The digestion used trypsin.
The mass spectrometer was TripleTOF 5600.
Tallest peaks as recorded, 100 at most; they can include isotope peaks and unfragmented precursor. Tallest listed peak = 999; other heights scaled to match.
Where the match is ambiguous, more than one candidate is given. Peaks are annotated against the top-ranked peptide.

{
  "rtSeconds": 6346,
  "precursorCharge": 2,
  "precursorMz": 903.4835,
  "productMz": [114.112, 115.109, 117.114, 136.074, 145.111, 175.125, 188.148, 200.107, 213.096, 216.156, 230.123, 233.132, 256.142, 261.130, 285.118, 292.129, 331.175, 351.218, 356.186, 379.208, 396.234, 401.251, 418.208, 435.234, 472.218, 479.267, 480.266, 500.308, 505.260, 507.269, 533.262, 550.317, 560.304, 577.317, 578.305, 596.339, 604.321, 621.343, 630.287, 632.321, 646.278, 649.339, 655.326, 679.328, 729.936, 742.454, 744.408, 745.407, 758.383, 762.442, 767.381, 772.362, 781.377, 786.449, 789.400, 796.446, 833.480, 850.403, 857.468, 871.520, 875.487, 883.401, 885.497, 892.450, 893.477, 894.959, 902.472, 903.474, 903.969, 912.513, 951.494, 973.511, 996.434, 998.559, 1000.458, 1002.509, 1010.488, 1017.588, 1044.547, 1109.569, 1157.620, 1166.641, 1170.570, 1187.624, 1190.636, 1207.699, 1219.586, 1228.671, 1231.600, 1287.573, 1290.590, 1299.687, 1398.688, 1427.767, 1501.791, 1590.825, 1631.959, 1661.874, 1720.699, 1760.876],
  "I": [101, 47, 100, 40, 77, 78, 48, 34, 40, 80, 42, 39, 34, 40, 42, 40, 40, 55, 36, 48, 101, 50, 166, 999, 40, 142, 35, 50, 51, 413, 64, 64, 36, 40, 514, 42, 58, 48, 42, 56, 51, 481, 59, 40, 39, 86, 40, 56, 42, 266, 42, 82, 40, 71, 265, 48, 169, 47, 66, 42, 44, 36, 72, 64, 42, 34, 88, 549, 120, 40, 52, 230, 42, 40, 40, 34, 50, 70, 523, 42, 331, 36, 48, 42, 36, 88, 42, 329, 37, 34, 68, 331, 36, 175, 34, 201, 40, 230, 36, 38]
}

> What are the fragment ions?
y3 435.234, y10 1044.547, b4 578.305, b5 649.339, b3 507.269, y11 1157.620, y13 1299.687, y12 1228.671, y7 789.400, y9 973.511, y15 1590.825, y14 1427.767, y3-NH3 418.208, a3 479.267, reporter 114.112, reporter 117.114, y7-NH3 772.362, intact tag 145.111, b9 1017.588, b6-NH3 745.407, b5-NH3 632.321, a2 351.218, b2 379.208, reporter 115.109, imm. Y 136.074, internal YQ 292.129, b6-H2O 744.408, b4-H2O 560.304, a3 iso1 480.266, precursor-NH3++ 894.959

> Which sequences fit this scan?
[iTRAQ4plex]-AYQAAIAALPAADPYR, probability 99%

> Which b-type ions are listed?
b2, b3, b4, b5 and b9.

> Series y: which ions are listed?
y3, y7, y9, y10, y11, y12, y13, y14 and y15.

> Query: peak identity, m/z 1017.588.
m/z 1017.588: b9, the first 9 residues (AYQAAIAAL), charge 1+.